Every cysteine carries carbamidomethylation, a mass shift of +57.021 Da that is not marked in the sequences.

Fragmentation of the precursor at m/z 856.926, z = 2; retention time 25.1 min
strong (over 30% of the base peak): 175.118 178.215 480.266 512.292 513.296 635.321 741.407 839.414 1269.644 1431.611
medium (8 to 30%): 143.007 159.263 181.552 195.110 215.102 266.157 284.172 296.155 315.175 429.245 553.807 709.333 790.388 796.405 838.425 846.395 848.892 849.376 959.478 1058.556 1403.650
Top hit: VDTQPNVLHNDPHAR [0.99]
Monoisotopic mass: 1711.8390 Da | Matched intensity: 34% | Organism: Homo sapiens | Observed mass: 1711.837 Da | Stretches of unproven order: V1-D2, T3-Q4, P5-N6, N10-D11, P12-A14
Matched peaks: 175.118 [y1 +R], 480.266 [y4 +PHA], 709.333 [y6 +ND], 846.395 [y7 +H], 959.478 [y8 +L], 1058.556 [y9 +V], 1269.644 [y11 +PN], 635.321 [y11(2+)], 215.102 [b2 +VD]

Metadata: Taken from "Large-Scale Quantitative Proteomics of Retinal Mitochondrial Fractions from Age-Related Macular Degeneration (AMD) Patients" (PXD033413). The specimen is from Homo sapiens. Recorded for this sample: material: retinal pigment epithelium, organelle-enriched fraction; clinical group: no AMD (Minnesota Grading System stage 1). Peptides were generated by digestion with trypsin. Acquired on Orbitrap Fusion Lumos.